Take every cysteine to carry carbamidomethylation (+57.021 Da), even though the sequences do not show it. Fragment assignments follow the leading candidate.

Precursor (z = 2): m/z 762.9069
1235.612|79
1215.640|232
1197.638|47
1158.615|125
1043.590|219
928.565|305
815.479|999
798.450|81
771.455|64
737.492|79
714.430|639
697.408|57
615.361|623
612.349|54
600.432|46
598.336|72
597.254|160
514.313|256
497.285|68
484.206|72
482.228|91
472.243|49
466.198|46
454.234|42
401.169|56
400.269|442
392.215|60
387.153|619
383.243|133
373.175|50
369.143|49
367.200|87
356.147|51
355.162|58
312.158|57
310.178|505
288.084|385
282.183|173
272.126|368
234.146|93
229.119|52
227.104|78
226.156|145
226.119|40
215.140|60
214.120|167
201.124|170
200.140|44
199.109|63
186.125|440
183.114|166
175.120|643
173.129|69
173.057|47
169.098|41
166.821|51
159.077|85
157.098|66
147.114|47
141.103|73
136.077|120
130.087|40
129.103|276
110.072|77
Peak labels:
y1 175.120
y3 400.269
y4 514.313
y5 615.361
y6 714.430
y7 815.479
y8 928.565
y9 1043.590
y10 1158.615
y11 1215.640
b3 310.178
b4 367.200
b5 482.228
b6 597.254
y3-NH3 383.243
y4-NH3 497.285
y5-NH3 598.336
y6-NH3 697.408
y7-NH3 798.450
y11-H2O 1197.638
a2 183.114
a3 282.183
a5 454.234
VG-CO internal 129.103
VG internal 157.098
GD internal 173.057
TV-CO internal 173.129
TV internal 201.124
LT internal 215.140
PK internal 226.156
DL internal 229.119
VGD internal 272.126
GDD internal 288.084
VGDD internal 387.153
GDDL internal 401.169
Best candidate: (pyro)-QVVGDDLTVTNPKR
Conf.: very high, 99%
Modified residues: cyclisation to pyroglutamate on the N-terminus
Share of listed intensity explained: 79%
Protein: Alpha-enolase (ENO1, P06733)
Order not shown by the fragments: Q1-V3, P12-K13

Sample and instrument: This sample is of Homo sapiens origin. The fragments were produced by HCD.